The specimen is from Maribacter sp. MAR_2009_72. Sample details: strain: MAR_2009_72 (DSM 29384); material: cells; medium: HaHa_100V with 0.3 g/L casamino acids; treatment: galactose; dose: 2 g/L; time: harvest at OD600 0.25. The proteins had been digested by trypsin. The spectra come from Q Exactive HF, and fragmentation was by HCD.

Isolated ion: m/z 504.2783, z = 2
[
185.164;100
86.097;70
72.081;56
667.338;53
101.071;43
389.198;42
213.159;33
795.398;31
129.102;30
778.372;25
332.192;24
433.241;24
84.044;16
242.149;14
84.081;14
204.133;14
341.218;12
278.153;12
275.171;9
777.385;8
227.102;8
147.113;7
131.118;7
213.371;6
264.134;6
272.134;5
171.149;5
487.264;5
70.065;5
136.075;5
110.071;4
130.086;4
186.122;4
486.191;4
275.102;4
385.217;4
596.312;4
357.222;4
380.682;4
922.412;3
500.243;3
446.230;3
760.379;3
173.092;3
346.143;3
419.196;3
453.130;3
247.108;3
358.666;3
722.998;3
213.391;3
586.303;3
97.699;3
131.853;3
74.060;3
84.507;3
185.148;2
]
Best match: VLQYATGAGK
How sure: 99%
Molecular formula: C45H74N12O14; Theoretical neutral mass: 1006.5447 Da; Precursor error: -2.7 ppm; Matched intensity: 83%; Bonds covered: 7 of 9; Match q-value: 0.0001; Precursor neutral mass: 1006.542 Da
Ions assigned: a2 185.164, immonium L/I 86.097, immonium V 72.081, y7 667.338, immonium Q 101.071, y8-H2O^2 389.198, b2 213.159, y8 795.398, y1-H2O 129.102, y8-NH3 778.372, y4 332.192, y5 433.241, immonium Q-NH3 84.044, internal LQ 242.149, immonium K-NH3 84.081, y2 204.133, b3 341.218, y3 275.171, y8-H2O 777.385, y1 147.113, immonium Y 136.075, y1-NH3 130.086, y2-H2O 186.122, y9-NH3^2 446.230, internal AT 173.092, immonium T 74.060